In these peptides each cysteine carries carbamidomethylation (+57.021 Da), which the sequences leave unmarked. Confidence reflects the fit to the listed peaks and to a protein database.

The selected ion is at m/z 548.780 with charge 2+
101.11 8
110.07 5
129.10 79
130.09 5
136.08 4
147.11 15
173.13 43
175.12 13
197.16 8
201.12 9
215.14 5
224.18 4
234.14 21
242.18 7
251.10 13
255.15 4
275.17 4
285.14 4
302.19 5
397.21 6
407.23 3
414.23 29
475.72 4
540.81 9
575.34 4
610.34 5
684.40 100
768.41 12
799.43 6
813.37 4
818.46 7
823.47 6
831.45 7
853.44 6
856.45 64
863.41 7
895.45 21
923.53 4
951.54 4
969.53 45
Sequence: DYDKLIDSK (90%)
Mods: none
Formula: C48H77N11O18
Share of listed intensity explained: 27%
Backbone bonds with an ion: 4 of 8
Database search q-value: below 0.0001
Ions assigned:
mz,ion
101.11,immonium K
129.10,y1-H2O
130.09,y1-NH3
136.08,immonium Y
147.11,y1
234.14,y2
251.10,a2
475.72,b8(2+)
575.34,y5
818.46,y7
863.41,b7
Further peaks fit a co-eluting peptide: KLGDPVALER, charge 2, m/z 549.32; its peaks: y1 175.12, b2 242.18, b4 414.23, y6 684.40, y7 799.43, y8 856.45, y9 969.53

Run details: Enzymatic digestion was performed using trypsin. Mass spectrometer Orbitrap Exploris 480, fragmentation HCD.